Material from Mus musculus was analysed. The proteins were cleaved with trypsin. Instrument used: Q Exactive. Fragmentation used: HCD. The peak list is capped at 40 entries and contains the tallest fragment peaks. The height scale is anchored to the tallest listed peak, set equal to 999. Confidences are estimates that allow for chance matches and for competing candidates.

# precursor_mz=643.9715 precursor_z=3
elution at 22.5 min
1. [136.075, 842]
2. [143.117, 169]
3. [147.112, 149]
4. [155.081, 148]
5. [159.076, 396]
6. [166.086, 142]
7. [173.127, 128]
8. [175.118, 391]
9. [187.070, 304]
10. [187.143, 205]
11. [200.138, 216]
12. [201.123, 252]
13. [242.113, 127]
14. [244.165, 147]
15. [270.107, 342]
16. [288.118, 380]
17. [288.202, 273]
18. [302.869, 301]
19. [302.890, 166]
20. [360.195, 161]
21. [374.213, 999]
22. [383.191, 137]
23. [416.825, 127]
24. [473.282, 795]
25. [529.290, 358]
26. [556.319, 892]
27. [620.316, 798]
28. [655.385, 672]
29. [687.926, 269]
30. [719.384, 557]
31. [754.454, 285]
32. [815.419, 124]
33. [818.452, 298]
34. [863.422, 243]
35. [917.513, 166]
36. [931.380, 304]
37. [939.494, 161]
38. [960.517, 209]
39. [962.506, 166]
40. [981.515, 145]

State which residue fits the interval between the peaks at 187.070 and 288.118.
Peak-to-peak difference 101.048; matches threonine (T), residue mass 101.048.

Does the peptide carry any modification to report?
Yes, it has oxidation on M7 and oxidation on M13.

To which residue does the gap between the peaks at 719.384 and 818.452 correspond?
Observed 99.068, residue mass 99.068, matched to valine (V).

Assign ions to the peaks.
175.118 y(1) +R | 374.213 y(4) +GAA | 473.282 y(5) +V | 620.316 y(6) +M[Oxidation] | 719.384 y(7) +V | 360.195 y(7)++ | 818.452 y(8) +V | 981.515 y(9) +Y | 187.070 b(2) +DA | 288.118 b(3) +T | 556.319 y(6)-CH4SO | 655.385 y(7)-CH4SO | 754.454 y(8)-CH4SO | 917.513 y(9)-CH4SO | 863.422 y(16)-H2O++ | 270.107 b(3)-H2O | 383.191 b(4)-H2O | 931.380 b(9)-H2O | 159.076 a(2) | 136.075 immonium Y

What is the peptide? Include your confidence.
DATLQDM[Oxidation]GTYVVM[Oxidation]VGAAR [99%]